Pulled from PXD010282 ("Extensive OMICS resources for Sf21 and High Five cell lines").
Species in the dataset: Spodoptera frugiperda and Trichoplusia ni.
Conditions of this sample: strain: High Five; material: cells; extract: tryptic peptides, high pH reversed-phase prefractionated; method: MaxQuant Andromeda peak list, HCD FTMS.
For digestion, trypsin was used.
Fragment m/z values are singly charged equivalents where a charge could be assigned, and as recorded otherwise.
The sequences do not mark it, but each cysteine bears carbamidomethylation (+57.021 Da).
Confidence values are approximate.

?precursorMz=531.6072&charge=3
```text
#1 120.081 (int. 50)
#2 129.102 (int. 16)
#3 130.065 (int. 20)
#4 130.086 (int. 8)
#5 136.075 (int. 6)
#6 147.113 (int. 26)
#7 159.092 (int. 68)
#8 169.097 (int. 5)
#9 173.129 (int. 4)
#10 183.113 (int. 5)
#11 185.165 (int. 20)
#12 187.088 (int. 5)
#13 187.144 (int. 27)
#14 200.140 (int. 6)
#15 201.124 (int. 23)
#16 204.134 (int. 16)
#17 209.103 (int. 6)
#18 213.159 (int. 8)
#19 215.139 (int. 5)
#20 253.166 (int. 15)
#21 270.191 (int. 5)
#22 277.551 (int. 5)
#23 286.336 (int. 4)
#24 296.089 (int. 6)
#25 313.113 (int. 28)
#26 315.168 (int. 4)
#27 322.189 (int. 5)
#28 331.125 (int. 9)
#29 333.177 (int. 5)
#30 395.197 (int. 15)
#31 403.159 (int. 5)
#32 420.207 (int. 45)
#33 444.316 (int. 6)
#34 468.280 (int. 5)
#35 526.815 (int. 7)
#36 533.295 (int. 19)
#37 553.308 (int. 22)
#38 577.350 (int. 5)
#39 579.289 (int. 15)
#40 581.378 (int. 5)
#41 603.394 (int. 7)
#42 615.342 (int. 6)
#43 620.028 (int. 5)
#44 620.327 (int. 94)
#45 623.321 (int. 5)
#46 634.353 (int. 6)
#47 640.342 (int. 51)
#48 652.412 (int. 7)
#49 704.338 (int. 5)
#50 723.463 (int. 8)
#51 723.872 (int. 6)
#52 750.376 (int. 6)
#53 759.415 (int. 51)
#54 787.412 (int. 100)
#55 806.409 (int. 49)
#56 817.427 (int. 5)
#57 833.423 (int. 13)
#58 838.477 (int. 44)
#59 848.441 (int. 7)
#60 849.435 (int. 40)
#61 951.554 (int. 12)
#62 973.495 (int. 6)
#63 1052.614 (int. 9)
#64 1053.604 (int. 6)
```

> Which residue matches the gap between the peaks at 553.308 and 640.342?
The peaks are 87.034 apart, matching serine (S) with residue mass 87.032.

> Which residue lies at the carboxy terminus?
Lysine, symbol K.

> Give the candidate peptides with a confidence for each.
IRPADSFWSISEGK 0.99

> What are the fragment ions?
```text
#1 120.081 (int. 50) immonium F
#2 129.102 (int. 16) y1-18
#3 130.065 (int. 20) ?
#4 130.086 (int. 8) y1-17
#5 136.075 (int. 6) ?
#6 147.113 (int. 26) y1
#7 159.092 (int. 68) immonium W
#8 169.097 (int. 5) int PA
#9 173.129 (int. 4) int SI-28
#10 183.113 (int. 5) int SI-18
#11 185.165 (int. 20) ?
#12 187.088 (int. 5) ?
#13 187.144 (int. 27) ?
#14 200.140 (int. 6) ?
#15 201.124 (int. 23) int SI
#16 204.134 (int. 16) y2
#17 209.103 (int. 6) ?
#18 213.159 (int. 8) ?
#19 215.139 (int. 5) ?
#20 253.166 (int. 15) b2-17
#21 270.191 (int. 5) b2
#22 277.551 (int. 5) ?
#23 286.336 (int. 4) ?
#24 296.089 (int. 6) ?
#25 313.113 (int. 28) ?
#26 315.168 (int. 4) y3-18
#27 322.189 (int. 5) ?
#28 331.125 (int. 9) ?
#29 333.177 (int. 5) y3
#30 395.197 (int. 15) y7-17(2+)
#31 403.159 (int. 5) ?
#32 420.207 (int. 45) y4
#33 444.316 (int. 6) ?
#34 468.280 (int. 5) ?
#35 526.815 (int. 7) ?
#36 533.295 (int. 19) y5
#37 553.308 (int. 22) b5
#38 577.350 (int. 5) ?
#39 579.289 (int. 15) ?
#40 581.378 (int. 5) ?
#41 603.394 (int. 7) ?
#42 615.342 (int. 6) ?
#43 620.028 (int. 5) ?
#44 620.327 (int. 94) y6
#45 623.321 (int. 5) b6-17
#46 634.353 (int. 6) ?
#47 640.342 (int. 51) b6
#48 652.412 (int. 7) ?
#49 704.338 (int. 5) ?
#50 723.463 (int. 8) ?
#51 723.872 (int. 6) ?
#52 750.376 (int. 6) ?
#53 759.415 (int. 51) a7
#54 787.412 (int. 100) b7
#55 806.409 (int. 49) y7
#56 817.427 (int. 5) ?
#57 833.423 (int. 13) ?
#58 838.477 (int. 44) ?
#59 848.441 (int. 7) ?
#60 849.435 (int. 40) ?
#61 951.554 (int. 12) ?
#62 973.495 (int. 6) b8
#63 1052.614 (int. 9) ?
#64 1053.604 (int. 6) ?
```